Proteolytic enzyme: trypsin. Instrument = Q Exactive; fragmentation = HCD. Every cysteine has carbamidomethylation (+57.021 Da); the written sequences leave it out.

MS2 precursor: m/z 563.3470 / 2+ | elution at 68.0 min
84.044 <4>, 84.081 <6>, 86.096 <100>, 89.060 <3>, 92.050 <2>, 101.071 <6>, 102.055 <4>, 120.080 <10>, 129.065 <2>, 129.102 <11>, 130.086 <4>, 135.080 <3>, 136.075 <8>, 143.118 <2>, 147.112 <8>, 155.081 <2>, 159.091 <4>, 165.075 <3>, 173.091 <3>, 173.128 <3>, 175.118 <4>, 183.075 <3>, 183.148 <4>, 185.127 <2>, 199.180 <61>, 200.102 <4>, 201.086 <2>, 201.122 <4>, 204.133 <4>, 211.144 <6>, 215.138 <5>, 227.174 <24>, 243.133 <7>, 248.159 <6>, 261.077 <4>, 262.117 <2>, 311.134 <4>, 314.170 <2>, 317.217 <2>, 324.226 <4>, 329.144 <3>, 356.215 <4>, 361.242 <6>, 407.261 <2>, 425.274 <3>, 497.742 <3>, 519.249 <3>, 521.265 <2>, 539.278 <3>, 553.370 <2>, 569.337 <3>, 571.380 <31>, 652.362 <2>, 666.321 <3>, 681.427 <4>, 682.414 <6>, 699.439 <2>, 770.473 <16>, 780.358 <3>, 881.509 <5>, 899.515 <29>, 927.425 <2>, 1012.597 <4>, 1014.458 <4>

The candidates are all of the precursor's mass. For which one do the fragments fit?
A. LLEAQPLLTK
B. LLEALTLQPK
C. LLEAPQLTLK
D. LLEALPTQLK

Choose A, LLEAQPLLTK.

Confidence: near certain
Fragment matches: 84.044 Imm-E-H2O, 84.081 Imm-K-NH3, 86.096 Imm-L/I, 101.071 Imm-Q, 102.055 Imm-E, 129.102 y1-H2O, 130.086 y1-NH3, 147.112 y1, 173.091 int(EA-CO), 183.075 int(EA-H2O), 183.148 int(PL-CO), 199.180 a2, 200.102 int(AQ), 201.086 int(EA), 211.144 int(PL), 215.138 int(LT), 227.174 b2, 243.133 int(LE), 248.159 y2, 311.134 int(EAQ-H2O), 314.170 int(LEA), 324.226 int(PLL), 329.144 int(EAQ), 356.215 b3, 361.242 y3, 425.274 int(PLLT), 553.370 y5-H2O, 571.380 y5, 652.362 b6, 681.427 y6-H2O, 682.414 y6-NH3, 699.439 y6, 770.473 y7, 881.509 y8-H2O, 899.515 y8, 1012.597 y9